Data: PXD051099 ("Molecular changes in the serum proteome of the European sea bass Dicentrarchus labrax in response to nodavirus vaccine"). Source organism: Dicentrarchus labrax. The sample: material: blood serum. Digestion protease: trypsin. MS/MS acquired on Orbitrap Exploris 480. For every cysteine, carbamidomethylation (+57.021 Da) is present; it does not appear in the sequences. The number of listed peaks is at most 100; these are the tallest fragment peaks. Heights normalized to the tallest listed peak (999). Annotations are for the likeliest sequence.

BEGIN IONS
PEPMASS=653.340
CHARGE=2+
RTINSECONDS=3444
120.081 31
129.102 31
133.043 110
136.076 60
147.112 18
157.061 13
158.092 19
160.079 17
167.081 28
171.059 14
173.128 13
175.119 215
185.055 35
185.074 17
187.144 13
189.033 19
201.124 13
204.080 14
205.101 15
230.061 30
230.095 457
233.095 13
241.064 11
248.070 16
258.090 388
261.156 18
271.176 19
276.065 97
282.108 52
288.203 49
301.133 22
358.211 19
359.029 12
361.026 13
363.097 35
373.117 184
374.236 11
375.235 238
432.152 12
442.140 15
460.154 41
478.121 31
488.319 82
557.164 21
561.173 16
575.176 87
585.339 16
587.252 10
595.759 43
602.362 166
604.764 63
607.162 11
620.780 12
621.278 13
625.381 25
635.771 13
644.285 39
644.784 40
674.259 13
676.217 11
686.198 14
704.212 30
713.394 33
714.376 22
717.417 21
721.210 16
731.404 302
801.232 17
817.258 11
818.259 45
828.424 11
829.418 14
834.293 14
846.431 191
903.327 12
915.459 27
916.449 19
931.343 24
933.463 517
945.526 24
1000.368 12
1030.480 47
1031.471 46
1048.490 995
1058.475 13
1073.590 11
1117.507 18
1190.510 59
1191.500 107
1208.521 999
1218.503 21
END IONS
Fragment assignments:
129.10 y1-H2O
147.11 y1
205.10 a2
233.10 b2
261.16 y2
374.24 y3
717.42 y6
945.53 y8
1073.59 y9
Rank 1: MTQDLTEIINK (confidence 0.90)
Modified residues: none
Monoisotopic mass: 1304.6646 Da
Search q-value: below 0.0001
Taxon: Dicentrarchus labrax
Observed mass: 1304.665 Da